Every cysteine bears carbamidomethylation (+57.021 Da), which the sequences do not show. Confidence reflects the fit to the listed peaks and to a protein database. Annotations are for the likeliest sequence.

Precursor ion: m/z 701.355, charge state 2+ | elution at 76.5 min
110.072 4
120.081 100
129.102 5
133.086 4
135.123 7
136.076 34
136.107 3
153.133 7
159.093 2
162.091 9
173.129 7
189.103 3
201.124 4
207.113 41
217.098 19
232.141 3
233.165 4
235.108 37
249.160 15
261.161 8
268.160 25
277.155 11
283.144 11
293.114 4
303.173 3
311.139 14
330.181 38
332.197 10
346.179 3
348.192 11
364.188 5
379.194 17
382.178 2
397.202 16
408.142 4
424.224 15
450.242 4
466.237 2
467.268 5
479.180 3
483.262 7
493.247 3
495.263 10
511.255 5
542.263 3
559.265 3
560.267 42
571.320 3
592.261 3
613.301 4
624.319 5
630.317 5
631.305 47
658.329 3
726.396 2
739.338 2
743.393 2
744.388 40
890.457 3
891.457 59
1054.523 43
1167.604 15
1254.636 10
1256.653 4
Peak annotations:
ion	m/z
Imm-F	120.081
y1-18	135.123
Imm-Y	136.076
y1-17	136.107
y1	153.133
internal SL-28	173.129
internal SL	201.124
a2	207.113
b2-18	217.098
internal FL-28	233.165
b2	235.108
internal LY-28	249.160
internal FL	261.161
y2	268.160
internal LY	277.155
internal YF-28	283.144
internal YE	293.114
internal YF	311.139
b3-18	330.181
internal FLA	332.197
b3	348.192
y6-17(2+)	364.188
y3-18	379.194
y3	397.202
internal YED	408.142
internal LYF	424.224
internal AYED	479.180
a4	483.262
b4-18	493.247
internal YFLA	495.263
b4	511.255
y4	560.267
y5	631.305
b5	658.329
y6	744.388
y7	891.457
y8	1054.523
y9	1167.604
y10	1254.636
Proposed sequence: FSLYFLAYEDK[Label:13C(6)]
Confidence: secure, 99%
Molecular formula: C63[13C]6H94N12O19 | Calculated mass: 1400.6959 Da | Bonds covered: 10 of 10 | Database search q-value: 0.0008 | Neutral mass: 1400.695 Da

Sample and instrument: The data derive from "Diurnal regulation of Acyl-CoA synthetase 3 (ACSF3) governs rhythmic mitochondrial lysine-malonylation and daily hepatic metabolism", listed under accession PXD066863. The sample is from Mus musculus. The study asks how the mitochondrial enzyme ACSF3 drives daily rhythms of protein lysine malonylation and hepatic metabolism. Livers from control shRNA and Acsf3 knockdown mice were collected around the clock, spiked with a common heavy SILAC liver reference, and malonylated peptides were enriched and quantified. Liver extracts in 8 M urea with inhibitors, mixed with heavy SILAC reference, reduced, alkylated, LysC/trypsin digested, HLB desalted; anti-malonyl-lysine immunoaffinity enrichment; nanoLC C18 90-min gradient on Orbitrap Exploris 480. Recorded for this sample: material: liver; genotype: Acsf3 knockdown (sh-Acsf3); time: 21 hour; extract: anti-malonyl-lysine antibody enrichment; spike-in: heavy SILAC liver reference mix. enzyme=trypsin. Acquisition details: instrument Orbitrap Exploris 480, fragmentation HCD.